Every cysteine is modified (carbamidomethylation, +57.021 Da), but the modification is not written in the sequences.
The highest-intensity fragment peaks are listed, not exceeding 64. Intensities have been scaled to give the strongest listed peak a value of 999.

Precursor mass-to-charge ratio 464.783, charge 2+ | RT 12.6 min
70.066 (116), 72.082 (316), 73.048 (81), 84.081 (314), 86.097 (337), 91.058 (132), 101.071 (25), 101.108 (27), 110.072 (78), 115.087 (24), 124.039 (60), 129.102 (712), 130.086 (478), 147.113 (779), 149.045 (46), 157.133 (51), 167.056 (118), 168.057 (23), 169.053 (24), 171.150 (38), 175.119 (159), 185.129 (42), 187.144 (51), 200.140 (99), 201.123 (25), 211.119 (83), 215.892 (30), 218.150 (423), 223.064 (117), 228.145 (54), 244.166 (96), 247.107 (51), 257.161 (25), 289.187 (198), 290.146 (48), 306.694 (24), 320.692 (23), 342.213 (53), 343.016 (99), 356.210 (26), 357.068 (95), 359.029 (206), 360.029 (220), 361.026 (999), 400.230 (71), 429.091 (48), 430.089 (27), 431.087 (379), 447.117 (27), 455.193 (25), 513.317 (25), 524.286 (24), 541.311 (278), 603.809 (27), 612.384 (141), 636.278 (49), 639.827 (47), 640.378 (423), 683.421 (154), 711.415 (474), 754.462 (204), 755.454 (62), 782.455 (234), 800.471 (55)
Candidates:
- AREIAVAAK [almost certain, 99%]
Modified residues: none
Chemical formula: C40H73N13O12
Monoisotopic mass: 927.5502 Da
Bonds covered: 5 of 8
From protein: Succinate--CoA ligase [ADP-forming] subunit beta (sucC, Q0RRK0)
Location: 169-177
Taxon: Frankia alni
Precursor neutral mass: 927.551 Da
Residues whose order the peaks leave open: A1-R2, E3-A5
Peak assignments: 72.08 imm(V); 84.08 imm(K-NH3); 86.10 imm(L/I); 101.11 imm(K); 129.10 y1-H2O; 130.09 y1-NH3; 147.11 y1; 157.13 internal IA-CO; 185.13 internal IA; 200.14 y2-H2O; 201.12 y2-NH3; 211.12 b2-NH3; 218.15 y2; 228.15 b2; 289.19 y3; 320.69 b6^2; 356.21 b7^2; 513.32 a5; 524.29 b5-NH3; 541.31 b5; 612.38 a6; 640.38 b6; 683.42 a7; 711.42 b7; 754.46 a8; 782.46 b8

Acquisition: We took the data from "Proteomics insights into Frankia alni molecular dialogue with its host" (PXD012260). Source organism: Frankia alni ACN14a. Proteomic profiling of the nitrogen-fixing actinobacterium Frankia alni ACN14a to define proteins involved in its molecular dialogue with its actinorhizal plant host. Enzymatic digestion was performed using trypsin. MS instrument: Q Exactive.